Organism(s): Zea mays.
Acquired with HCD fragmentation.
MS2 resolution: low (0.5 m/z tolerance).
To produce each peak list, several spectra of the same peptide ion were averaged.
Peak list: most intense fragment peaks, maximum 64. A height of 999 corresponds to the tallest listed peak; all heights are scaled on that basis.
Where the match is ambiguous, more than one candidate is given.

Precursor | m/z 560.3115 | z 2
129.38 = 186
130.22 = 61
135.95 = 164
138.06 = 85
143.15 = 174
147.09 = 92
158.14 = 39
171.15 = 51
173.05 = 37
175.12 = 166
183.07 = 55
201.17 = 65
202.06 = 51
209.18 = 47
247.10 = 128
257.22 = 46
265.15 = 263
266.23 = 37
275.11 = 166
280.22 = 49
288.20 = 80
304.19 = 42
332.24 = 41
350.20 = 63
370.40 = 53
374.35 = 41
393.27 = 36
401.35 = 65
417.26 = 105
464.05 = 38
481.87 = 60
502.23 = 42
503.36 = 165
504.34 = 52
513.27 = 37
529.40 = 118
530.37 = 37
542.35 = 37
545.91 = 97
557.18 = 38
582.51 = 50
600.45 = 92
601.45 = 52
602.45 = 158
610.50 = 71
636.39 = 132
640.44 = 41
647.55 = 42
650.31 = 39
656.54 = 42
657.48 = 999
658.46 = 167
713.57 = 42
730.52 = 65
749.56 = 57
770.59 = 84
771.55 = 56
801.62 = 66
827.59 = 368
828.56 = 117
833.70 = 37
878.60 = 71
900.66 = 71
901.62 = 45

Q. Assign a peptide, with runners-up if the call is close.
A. {"EYGIGAQILR": "99%"}

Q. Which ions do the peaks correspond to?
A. [(158.14, "y1-NH3"), (175.12, "y1"), (265.15, "a2"), (275.11, "b2-H2O"), (288.20, "y2"), (332.24, "b3-H2O"), (350.20, "b3"), (401.35, "y3"), (502.23, "b5-H2O"), (529.40, "y4"), (530.37, "y4 M+1"), (600.45, "y5"), (640.44, "y6-NH3"), (657.48, "y6"), (658.46, "y6 M+1"), (770.59, "y7"), (827.59, "y8"), (828.56, "y8 M+1")]

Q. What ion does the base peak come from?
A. The peak at m/z 657.48 is y6: the last 6 residues (GAQILR), charge 1+.

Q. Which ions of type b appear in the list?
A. b3.

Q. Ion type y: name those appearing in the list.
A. y1, y2, y3, y4, y5, y6, y7 and y8.

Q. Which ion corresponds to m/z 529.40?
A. Ion: y4. m/z: 529.40. Corresponds to the last 4 residues (QILR), charge 1+.